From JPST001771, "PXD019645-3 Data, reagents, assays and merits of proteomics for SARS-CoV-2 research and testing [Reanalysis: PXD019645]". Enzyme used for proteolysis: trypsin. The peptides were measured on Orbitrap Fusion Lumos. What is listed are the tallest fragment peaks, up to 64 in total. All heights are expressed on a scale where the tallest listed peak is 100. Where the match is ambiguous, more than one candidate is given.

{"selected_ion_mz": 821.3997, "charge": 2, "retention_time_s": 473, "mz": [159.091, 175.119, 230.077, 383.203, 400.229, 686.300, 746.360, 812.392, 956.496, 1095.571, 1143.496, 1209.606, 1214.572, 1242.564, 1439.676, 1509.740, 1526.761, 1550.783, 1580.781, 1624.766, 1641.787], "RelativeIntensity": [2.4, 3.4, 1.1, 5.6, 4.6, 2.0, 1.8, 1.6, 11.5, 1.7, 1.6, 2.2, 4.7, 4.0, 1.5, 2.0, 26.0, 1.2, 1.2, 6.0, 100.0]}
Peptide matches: {"DNWNRPIC(+57.02)SVPGAR": "99%"}
Modifications: carbamidomethylation on C8
Elemental formula: C69H108N24O21S
Calculated mass: 1640.7842 Da
Mass error: +0.4 ppm
Matched intensity: 95%
Backbone bonds with an ion: 7 of 13
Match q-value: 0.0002
Peak assignments: 175.119 (y1), 400.229 (y4), 746.360 (y7), 956.496 (y9), 1526.761 (y13), 230.077 (b2), 686.300 (b5), 1143.496 (b9), 1242.564 (b10), 383.203 (y4-NH3), 1095.571 (y10-NH3), 1209.606 (y11-NH3), 1509.740 (y13-NH3), 1214.572 (a10), 812.392 (parent-H2O²⁺), 1641.787 (parent), 159.091 (Imm-W)